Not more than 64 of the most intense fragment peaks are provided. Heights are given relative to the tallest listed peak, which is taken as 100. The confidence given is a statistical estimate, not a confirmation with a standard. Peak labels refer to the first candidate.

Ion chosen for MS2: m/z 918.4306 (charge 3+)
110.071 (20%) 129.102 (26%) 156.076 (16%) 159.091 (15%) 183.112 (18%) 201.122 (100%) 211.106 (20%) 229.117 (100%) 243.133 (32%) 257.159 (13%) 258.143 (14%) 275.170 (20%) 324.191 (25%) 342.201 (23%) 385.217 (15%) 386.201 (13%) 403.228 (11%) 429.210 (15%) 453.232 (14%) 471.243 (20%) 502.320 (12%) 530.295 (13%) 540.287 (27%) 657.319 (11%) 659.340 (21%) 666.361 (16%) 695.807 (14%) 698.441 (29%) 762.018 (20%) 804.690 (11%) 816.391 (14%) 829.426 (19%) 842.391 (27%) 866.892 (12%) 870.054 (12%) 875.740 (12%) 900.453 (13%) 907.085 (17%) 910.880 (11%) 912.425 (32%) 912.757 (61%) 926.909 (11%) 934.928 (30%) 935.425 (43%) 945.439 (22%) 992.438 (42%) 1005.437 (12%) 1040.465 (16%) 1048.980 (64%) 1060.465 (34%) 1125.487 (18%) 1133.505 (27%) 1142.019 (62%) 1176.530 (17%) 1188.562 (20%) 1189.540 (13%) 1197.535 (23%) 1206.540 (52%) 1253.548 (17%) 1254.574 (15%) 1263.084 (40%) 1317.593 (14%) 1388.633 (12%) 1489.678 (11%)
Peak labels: 275.17 = y2 | 403.23 = y3 | 540.29 = y4 | 816.39 = y6 | 945.44 = y7 | 1060.47 = y8 | 1188.56 = y9 | 1317.59 = y10 | 1388.63 = y11 | 1489.68 = y12 | 934.93 = y15++ | 992.44 = y16++ | 1048.98 = y17++ | 1142.02 = y18++ | 1206.54 = y19++ | 804.69 = y19+++ | 1263.08 = y20++ | 842.39 = y20+++ | 229.12 = b2 | 342.20 = b3 | 471.24 = b4 | 657.32 = b5 | 129.10 = y1-H2O | 257.16 = y2-H2O | 258.14 = y2-NH3 | 385.22 = y3-H2O | 386.20 = y3-NH3 | 1040.47 = y17-NH3++ | 1133.51 = y18-NH3++ | 1197.54 = y19-H2O++ | 1254.57 = y20-NH3++ | 211.11 = b2-H2O | 324.19 = b3-H2O | 453.23 = b4-H2O | 201.12 = a2 | 912.43 = parent-H2O+++ | 912.76 = parent-NH3+++ | 243.13 = IE internal | 429.21 = IEW internal | 110.07 = H immonium | 159.09 = W immonium | 935.43 = y15++ 13C
Best candidate: EVIEWLDHNQTAEKDEFEHQQK [near certain]
Modifications: none
Theoretical neutral mass: 2752.2729 Da
Precursor mass error: -1.1 ppm
Matched intensity: 78%
Backbone bonds with an ion: 16 of 21
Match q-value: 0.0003
Protein: Heat shock cognate 71 kDa protein (LOC116288647, A0A6P8HFH9)
Location: 576-597
Precursor neutral mass: 2752.270 Da

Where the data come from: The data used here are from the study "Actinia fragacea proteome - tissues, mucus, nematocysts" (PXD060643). Source species: Actinia fragacea. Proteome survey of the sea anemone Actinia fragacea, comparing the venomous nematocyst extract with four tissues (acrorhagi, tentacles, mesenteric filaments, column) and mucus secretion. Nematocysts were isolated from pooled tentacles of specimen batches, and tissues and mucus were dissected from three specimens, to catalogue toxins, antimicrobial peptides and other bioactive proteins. Experimental condition: extract: SDT buffer protein extract, trypsin digest. Protease: trypsin. Acquisition instrument: Q Exactive HF.